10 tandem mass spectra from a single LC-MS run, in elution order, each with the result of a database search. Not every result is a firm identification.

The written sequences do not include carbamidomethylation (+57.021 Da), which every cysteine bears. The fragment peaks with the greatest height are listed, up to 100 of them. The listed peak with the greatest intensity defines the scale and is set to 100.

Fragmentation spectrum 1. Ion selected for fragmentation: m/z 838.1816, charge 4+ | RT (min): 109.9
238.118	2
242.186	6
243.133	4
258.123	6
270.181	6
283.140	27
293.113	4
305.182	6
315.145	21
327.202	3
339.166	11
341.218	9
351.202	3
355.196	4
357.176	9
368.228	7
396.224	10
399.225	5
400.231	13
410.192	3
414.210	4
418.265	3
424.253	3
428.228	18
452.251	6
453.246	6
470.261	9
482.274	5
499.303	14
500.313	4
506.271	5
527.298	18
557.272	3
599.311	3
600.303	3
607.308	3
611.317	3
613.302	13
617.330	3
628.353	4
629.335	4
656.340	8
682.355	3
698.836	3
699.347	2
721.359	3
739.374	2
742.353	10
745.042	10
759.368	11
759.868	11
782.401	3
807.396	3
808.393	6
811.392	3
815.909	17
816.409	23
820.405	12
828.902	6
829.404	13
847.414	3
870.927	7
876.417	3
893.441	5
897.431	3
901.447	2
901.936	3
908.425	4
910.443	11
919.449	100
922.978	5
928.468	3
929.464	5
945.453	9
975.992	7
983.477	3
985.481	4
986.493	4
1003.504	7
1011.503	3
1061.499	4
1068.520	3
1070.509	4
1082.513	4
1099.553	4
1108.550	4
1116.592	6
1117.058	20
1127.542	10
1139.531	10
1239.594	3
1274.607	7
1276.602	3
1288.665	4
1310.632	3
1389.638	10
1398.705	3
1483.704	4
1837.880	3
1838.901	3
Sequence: EINLFTEVGLPNALPTGVSSAVGHHSNTPAYR isolated at M+1
Reliability: 0.99
Intensity explained: 55%
Backbone bonds with an ion: 22 of 31
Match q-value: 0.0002
Observed mass: 3348.697 Da (M+1 peak)
Peak annotations: 243.133 -> b2; 270.181 -> int. VGL; 283.140 -> int. PNA; 339.166 -> b3-H2O; 341.218 -> int. INL; 355.196 -> int. PTGV; 357.176 -> b3; 396.224 -> int. LPNA; 399.225 -> int. EVGL; 452.251 -> b4-H2O; 470.261 -> b4; 506.271 -> y4; 599.311 -> b5-H2O; 600.303 -> b5-NH3; 607.308 -> y5; 613.302 -> y18^3; 617.330 -> b5; 698.836 -> y13^2; 721.359 -> y6; 742.353 -> y14^2; 745.042 -> y22^3; 808.393 -> y7; 811.392 -> y16-H2O^2; 820.405 -> y16^2; 829.404 -> b7-H2O; 847.414 -> b7; 870.927 -> y17^2; 910.443 -> y18-H2O^2; 919.449 -> y18^2; 928.468 -> b8-H2O; 929.464 -> b8-NH3; 945.453 -> y8; 975.992 -> y19^2; 986.493 -> b9-NH3; 1003.504 -> b9; 1011.503 -> y20^2; 1068.520 -> y21^2; 1082.513 -> y9; 1099.553 -> b10-NH3; 1108.550 -> y22-NH3^2; 1116.592 -> b10; 1117.058 -> y22^2; 1139.531 -> y10; 1398.705 -> b13; 1483.704 -> y14; 1837.880 -> y18

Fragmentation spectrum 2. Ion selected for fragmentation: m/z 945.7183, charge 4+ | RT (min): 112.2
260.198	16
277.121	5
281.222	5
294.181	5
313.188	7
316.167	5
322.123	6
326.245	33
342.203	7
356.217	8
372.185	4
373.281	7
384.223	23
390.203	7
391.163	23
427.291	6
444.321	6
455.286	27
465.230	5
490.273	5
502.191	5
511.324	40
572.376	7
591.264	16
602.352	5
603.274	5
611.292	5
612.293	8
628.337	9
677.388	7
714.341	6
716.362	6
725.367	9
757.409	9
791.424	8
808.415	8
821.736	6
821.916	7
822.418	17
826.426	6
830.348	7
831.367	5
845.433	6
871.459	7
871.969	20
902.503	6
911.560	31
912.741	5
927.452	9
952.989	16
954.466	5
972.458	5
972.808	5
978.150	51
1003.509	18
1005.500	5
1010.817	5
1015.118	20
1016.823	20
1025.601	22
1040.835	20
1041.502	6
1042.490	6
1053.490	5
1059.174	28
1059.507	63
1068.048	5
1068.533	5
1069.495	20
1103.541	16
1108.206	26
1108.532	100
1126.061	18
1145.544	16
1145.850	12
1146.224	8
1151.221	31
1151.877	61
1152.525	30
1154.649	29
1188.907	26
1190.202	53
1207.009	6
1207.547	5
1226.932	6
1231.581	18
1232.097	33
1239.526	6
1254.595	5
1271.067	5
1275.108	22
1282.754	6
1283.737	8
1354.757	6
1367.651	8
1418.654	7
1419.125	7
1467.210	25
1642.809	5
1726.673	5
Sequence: VLLEFGADPTGKSPDDETYVECAKENPEIQALIK isolated at M+3
Reliability: 0.99
Intensity explained: 53%
Backbone bonds with an ion: 22 of 33
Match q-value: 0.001
Observed mass: 3778.844 Da (M+3 peak)
Peak annotations: 260.198 -> y2; 313.188 -> int. KSP; 326.245 -> b3; 356.217 -> int. LLE; 372.185 -> int. KEN; 373.281 -> y3; 384.223 -> int. PTGK; 390.203 -> int. LEF; 391.163 -> int. FGAD; 427.291 -> y4-NH3; 444.321 -> y4; 455.286 -> b4; 572.376 -> y5; 602.352 -> b5; 677.388 -> y12^2; 757.409 -> y13^2; 821.916 -> b16^2; 822.418 -> b16^2 isotope; 845.433 -> b8; 871.459 -> y15^2; 871.969 -> y15^2 isotope; 911.560 -> y8; 952.989 -> y16^2; 978.150 -> y26^3; 1003.509 -> y17^2; 1025.601 -> y9; 1059.174 -> y29^3; 1059.507 -> b20-NH3^2; 1068.048 -> y18^2; 1108.206 -> y30^3; 1108.532 -> y30^3 isotope; 1151.221 -> y31^3; 1154.649 -> y10; 1188.907 -> y32^3; 1231.581 -> y21^2; 1275.108 -> y22^2; 1282.754 -> y11; 1367.651 -> y24^2; 1642.809 -> b16

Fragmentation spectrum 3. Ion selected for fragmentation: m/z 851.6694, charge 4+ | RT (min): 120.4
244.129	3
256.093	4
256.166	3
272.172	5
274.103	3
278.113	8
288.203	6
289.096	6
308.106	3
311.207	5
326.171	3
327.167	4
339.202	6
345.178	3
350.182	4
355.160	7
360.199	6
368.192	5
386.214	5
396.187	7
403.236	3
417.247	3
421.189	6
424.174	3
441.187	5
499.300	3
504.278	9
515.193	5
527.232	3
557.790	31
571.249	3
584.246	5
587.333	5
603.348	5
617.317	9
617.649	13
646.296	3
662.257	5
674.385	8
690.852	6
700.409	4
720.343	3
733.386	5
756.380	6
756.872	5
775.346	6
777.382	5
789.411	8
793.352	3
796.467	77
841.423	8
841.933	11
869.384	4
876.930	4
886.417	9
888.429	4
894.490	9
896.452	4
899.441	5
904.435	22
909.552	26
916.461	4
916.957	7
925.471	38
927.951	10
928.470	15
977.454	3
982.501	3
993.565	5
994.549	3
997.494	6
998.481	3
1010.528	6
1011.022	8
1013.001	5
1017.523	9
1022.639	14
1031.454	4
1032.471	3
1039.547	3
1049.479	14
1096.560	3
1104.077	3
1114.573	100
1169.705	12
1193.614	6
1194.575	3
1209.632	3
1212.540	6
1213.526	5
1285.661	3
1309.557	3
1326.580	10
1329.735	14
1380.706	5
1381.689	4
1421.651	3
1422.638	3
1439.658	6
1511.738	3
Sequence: GCAYTSLDASGLSVGLPAGLMGNSEVGHLNIGAGR isolated at M+2
Reliability: 0.90
Intensity explained: 20%
Backbone bonds with an ion: 14 of 34
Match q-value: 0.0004
Observed mass: 3402.648 Da (M+2 peak)
Peak annotations: 289.096 -> b3; 360.199 -> y4; 587.333 -> y6; 617.317 -> y19^3; 617.649 -> y19^3 isotope; 690.852 -> y14^2; 700.409 -> y7; 756.380 -> y15^2; 841.423 -> y17^2; 876.930 -> y18^2; 894.490 -> y9; 916.461 -> y19-H2O^2; 916.957 -> y19-NH3^2; 925.471 -> y19^2; 993.565 -> y10; 1010.528 -> y21^2; 1011.022 -> y21^2 isotope; 1209.632 -> y12; 1380.706 -> y14; 1421.651 -> b15-H2O; 1439.658 -> b15; 1511.738 -> y15

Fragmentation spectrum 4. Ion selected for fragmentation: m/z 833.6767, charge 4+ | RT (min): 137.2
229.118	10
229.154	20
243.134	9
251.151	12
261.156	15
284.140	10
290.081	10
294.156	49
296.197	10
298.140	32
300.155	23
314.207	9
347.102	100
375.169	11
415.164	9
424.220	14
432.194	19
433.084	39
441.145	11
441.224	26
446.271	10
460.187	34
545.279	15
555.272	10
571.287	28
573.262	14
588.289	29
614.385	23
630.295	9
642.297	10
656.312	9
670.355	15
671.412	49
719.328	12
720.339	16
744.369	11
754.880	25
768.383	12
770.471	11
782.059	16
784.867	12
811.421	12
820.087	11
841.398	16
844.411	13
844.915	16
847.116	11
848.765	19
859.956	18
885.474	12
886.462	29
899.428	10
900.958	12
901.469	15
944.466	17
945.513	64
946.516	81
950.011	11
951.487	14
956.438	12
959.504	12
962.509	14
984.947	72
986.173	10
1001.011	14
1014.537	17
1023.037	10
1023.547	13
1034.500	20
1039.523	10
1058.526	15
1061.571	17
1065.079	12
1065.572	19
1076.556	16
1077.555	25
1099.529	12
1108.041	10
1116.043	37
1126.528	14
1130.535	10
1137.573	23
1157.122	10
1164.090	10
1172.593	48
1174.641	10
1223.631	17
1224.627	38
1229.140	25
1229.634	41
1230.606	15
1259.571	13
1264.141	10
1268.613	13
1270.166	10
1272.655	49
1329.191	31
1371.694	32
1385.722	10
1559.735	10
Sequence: TICGEILSLLDDSLIKNSQSEESKVFYNK isolated at M+1
Reliability: 0.99
Intensity explained: 41%
Backbone bonds with an ion: 21 of 28
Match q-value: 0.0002
Observed mass: 3330.678 Da (M+1 peak)
Peak annotations: 261.156 -> y2; 296.197 -> int. ILS-H2O; 300.155 -> int. GEI; 314.207 -> int. ILS; 347.102 -> int. CGE; 375.169 -> b3; 424.220 -> y3; 432.194 -> b4; 460.187 -> int. ICGE; 571.287 -> y4; 656.312 -> b6-H2O; 670.355 -> y5; 744.369 -> y19^3; 782.059 -> y20^3; 844.411 -> y14^2; 844.915 -> y14^2 isotope; 848.765 -> y22^3; 885.474 -> y7; 886.462 -> b16^2; 900.958 -> y15^2; 986.173 -> y26^3; 1001.011 -> y17^2; 1014.537 -> y8; 1039.523 -> y27^3; 1058.526 -> y18^2; 1116.043 -> y19^2; 1126.528 -> y9-NH3; 1164.090 -> y20-NH3^2; 1172.593 -> y20^2; 1229.140 -> y21^2; 1229.634 -> y21^2 isotope; 1230.606 -> y10; 1264.141 -> y22-NH3^2; 1272.655 -> y22^2; 1329.191 -> y23^2; 1371.694 -> b25-H2O^2; 1385.722 -> y24^2; 1559.735 -> y13

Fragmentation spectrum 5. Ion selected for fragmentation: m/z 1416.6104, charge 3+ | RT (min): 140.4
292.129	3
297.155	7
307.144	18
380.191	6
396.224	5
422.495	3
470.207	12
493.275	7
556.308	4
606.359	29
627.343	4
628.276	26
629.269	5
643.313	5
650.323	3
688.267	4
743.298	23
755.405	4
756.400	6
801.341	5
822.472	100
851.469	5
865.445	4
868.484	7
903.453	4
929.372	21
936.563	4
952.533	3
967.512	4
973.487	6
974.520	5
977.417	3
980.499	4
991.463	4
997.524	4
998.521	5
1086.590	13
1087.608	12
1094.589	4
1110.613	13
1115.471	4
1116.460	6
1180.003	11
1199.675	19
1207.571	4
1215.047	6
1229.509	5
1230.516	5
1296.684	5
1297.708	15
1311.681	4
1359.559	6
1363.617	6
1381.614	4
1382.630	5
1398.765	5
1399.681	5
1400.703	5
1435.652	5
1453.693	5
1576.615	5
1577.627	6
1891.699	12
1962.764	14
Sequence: ATPDGGNTYIDYIAYQGSPAGAVAGEESMENWWDGTYCK isolated at M+3
Reliability: 0.80
Next best: another sequence or form, 0.20
Observed mass: 4246.809 Da (M+3 peak)
Peak annotations: 297.155 -> int. PAGA; 307.144 -> y2; 396.224 -> int. PAGAV; 470.207 -> y3; 628.276 -> y5; 743.298 -> y6; 929.372 -> y7; 1115.471 -> y8; 1229.509 -> y9; 1230.516 -> y9 isotope; 1363.617 -> b13-H2O; 1381.614 -> b13; 1435.652 -> b14-NH3; 1576.615 -> y12; 1577.627 -> y12 isotope; 1891.699 -> y15; 1962.764 -> y16

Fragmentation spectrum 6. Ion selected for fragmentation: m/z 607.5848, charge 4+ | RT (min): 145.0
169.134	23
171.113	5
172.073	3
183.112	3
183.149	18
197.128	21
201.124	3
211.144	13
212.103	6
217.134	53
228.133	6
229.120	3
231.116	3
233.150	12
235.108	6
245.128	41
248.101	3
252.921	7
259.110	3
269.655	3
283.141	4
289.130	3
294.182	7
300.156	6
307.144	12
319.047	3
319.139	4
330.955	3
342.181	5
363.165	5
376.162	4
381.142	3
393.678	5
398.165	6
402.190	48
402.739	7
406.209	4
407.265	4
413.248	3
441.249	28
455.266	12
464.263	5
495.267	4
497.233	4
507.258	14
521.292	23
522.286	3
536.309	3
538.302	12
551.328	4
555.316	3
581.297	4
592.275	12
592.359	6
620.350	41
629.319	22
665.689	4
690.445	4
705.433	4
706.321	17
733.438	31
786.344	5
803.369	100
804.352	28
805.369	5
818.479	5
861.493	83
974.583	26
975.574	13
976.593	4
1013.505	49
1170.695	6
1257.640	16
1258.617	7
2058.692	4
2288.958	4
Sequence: (+43.01)-AIVHGVIAGIPVPFPLPNADVCK
Reliability: 0.85
Next best: another sequence or form, 0.15
Intensity explained: 81%
Backbone bonds with an ion: 16 of 22
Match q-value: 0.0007
Observed mass: 2426.310 Da
Peak annotations: 169.134 -> int. PV-CO; 171.113 -> int. GI; 183.149 -> int. IP-CO; 197.128 -> int. PV; 211.144 -> int. IP; 212.103 -> int. PN; 217.134 -> int. PF-CO; 228.133 -> b2; 245.128 -> int. PF; 283.141 -> int. PNA; 294.182 -> int. PVP; 307.144 -> y2; 342.181 -> int. PFP; 393.678 -> y7-NH3^2; 398.165 -> int. PNAD; 402.190 -> y7^2; 402.739 -> b8^2; 406.209 -> y3; 407.265 -> int. IPVP; 441.249 -> int. PVPF; 455.266 -> int. PFPL; 464.263 -> b4; 497.233 -> int. PNADV; 507.258 -> y9^2; 521.292 -> b5; 536.309 -> b11^2; 538.302 -> int. PVPFP; 592.275 -> y5; 592.359 -> a6; 620.350 -> b6; 629.319 -> y11^2; 706.321 -> y6; 733.438 -> b7; 786.344 -> y7-NH3; 803.369 -> y7; 861.493 -> b9; 974.583 -> b10; 1013.505 -> y9; 1170.695 -> b12; 1257.640 -> y11

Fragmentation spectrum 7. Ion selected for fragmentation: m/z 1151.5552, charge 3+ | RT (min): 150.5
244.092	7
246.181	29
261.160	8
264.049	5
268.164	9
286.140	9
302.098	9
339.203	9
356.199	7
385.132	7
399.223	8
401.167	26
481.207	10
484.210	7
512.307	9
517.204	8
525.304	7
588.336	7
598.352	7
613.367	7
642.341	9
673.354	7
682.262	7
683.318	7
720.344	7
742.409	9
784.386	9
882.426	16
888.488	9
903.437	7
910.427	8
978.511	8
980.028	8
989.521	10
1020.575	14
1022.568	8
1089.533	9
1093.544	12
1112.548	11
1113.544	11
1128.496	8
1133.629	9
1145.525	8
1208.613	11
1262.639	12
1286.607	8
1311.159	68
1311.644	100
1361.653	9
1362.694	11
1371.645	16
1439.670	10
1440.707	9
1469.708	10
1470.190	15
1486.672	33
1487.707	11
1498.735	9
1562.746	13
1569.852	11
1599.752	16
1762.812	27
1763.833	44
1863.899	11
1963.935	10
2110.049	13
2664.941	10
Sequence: IDVGEDTTPTSLLFTVYLDYDDDKFLNDVK isolated at M+1
Reliability: 0.90
Intensity explained: 37%
Backbone bonds with an ion: 13 of 29
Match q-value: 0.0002
Observed mass: 3451.644 Da (M+1 peak)
Peak annotations: 246.181 -> y2; 286.140 -> int. VGE; 302.098 -> int. GED; 399.223 -> int. PTSL; 401.167 -> int. DVGE; 512.307 -> int. PTSLL; 588.336 -> y5; 910.427 -> b9-H2O; 978.511 -> y8; 1093.544 -> y9; 1262.639 -> y21^2; 1311.159 -> y22^2; 1361.653 -> y23^2; 1371.645 -> y11; 1469.708 -> y25^2; 1486.672 -> y12; 1562.746 -> y27^2; 1599.752 -> y13; 1762.812 -> y14

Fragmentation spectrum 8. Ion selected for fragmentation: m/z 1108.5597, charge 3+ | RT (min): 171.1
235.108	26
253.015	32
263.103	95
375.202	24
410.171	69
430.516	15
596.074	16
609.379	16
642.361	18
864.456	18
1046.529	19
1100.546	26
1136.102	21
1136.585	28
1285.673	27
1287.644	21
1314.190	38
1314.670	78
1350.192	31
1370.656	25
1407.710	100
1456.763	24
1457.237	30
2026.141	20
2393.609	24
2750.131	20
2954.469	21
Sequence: DFFVDAGWIALALDHLEN(+0.98)EDDNIVLHALR isolated at M+1
Reliability: 0.40
Next best: DFFVDAGWIALALDHLENEDDN(+0.98)IVLHALR isolated at M+1, 0.35; DFFVDAGWIALALDHLENEDDNIVLHALR isolated at M+2, 0.10
A deamidated peptide is hard to tell from a heavier isotope of the unmodified one.
Observed mass: 3322.657 Da (M+1 peak)
Peak annotations (first sequence): 235.108 -> a2; 263.103 -> b2; 410.171 -> b3; 609.379 -> y5; 1136.585 -> y20^2; 1314.670 -> y23^2; 1350.192 -> y24^2; 1407.710 -> y25^2; 1457.237 -> y26^2

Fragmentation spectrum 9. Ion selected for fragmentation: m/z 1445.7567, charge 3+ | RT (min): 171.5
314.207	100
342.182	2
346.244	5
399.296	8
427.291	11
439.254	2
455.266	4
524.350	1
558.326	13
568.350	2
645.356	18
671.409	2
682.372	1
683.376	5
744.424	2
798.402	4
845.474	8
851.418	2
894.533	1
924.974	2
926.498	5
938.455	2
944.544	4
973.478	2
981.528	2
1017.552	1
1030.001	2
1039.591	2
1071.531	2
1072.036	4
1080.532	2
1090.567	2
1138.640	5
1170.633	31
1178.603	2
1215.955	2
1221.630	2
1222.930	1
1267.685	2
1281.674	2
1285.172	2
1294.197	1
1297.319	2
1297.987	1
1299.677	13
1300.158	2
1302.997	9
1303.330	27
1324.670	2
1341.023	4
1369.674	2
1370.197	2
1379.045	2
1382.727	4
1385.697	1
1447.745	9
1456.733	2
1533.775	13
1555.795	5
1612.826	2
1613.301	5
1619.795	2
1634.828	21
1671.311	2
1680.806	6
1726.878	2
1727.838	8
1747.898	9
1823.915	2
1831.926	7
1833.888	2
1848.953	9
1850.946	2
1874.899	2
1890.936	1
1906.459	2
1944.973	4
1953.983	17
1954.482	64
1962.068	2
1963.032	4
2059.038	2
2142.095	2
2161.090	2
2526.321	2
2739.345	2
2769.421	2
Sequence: SILIPFPIIDDKLVEDTEDFALTLTSFEPEVTVSPDKAK isolated at M+2
Reliability: 0.99
Intensity explained: 70%
Backbone bonds with an ion: 20 of 38
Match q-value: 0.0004
Observed mass: 4334.248 Da (M+2 peak)
Peak annotations: 314.207 -> b3; 342.182 -> int. PFP; 346.244 -> y3; 399.296 -> a4; 427.291 -> b4; 439.254 -> int. PIID; 455.266 -> int. IPFP; 524.350 -> b5; 558.326 -> y5; 568.350 -> int. PFPII; 645.356 -> y6; 671.409 -> b6; 682.372 -> int. PIIDDK; 683.376 -> int. PFPIID; 744.424 -> y7; 845.474 -> y8; 924.974 -> y17^2; 944.544 -> y9; 981.528 -> y18^2; 1090.567 -> y20^2; 1170.633 -> y11; 1281.674 -> y12-H2O; 1285.172 -> b23-NH3^2; 1299.677 -> y12; 1533.775 -> y14; 1612.826 -> y29^2; 1634.828 -> y15; 1726.878 -> y31^2; 1747.898 -> y16; 1831.926 -> y33^2; 1848.953 -> y17; 1944.973 -> y35-H2O^2; 1953.983 -> y35^2; 1954.482 -> y35^2 isotope; 1962.068 -> y18

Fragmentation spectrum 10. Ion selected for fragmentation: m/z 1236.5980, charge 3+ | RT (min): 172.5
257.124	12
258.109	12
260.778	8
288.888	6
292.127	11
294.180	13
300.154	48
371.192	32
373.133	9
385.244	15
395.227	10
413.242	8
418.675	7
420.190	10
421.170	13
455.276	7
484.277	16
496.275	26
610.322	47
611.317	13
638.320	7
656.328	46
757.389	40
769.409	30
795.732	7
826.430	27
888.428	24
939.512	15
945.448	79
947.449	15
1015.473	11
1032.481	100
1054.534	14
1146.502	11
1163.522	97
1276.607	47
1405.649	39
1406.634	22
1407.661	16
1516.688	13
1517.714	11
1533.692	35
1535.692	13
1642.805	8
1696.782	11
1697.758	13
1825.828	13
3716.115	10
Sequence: LADIAGDLGLDLTNEELQQYQEIMSGMFNTTFK isolated at M+2
Reliability: 0.90
Next best: LADIAGDLGLDLTNEELQQ(+0.98)YQEIMSGMFNTTFK isolated at M+1, 0.05
A deamidated peptide is hard to tell from a heavier isotope of the unmodified one.
Intensity explained: 84%
Backbone bonds with an ion: 21 of 32
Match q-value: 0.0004
Observed mass: 3706.772 Da (M+2 peak)
Peak annotations (first sequence): 257.124 -> int. QQ; 258.109 -> int. QE; 292.127 -> int. QY; 294.180 -> y2; 300.154 -> b3; 371.192 -> int. ELQ; 373.133 -> int. NEE; 385.244 -> a4; 395.227 -> y3; 413.242 -> b4; 420.190 -> int. QQY; 421.170 -> int. YQE; 484.277 -> b5; 496.275 -> y4; 610.322 -> y5; 638.320 -> b7-H2O; 656.328 -> b7; 757.389 -> y6; 769.409 -> b8; 826.430 -> b9; 888.428 -> y7; 939.512 -> b10; 945.448 -> y8; 1032.481 -> y9; 1054.534 -> b11; 1146.502 -> y10-NH3; 1163.522 -> y10; 1276.607 -> y11; 1405.649 -> y12; 1516.688 -> y13-NH3; 1533.692 -> y13; 1696.782 -> y14

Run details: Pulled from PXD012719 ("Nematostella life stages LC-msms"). Taxon: Nematostella vectensis. The study compares proteomes, especially toxin abundances, across life stages of the sea anemone Nematostella vectensis. Unfertilized eggs (4 replicates) were re-run separately from other stages to avoid carry-over of abundant adult toxins, and one adult female sample was re-run for comparability with the earlier dataset. The peptides result from digestion with trypsin. The spectra come from Q Exactive, and fragmentation was by HCD.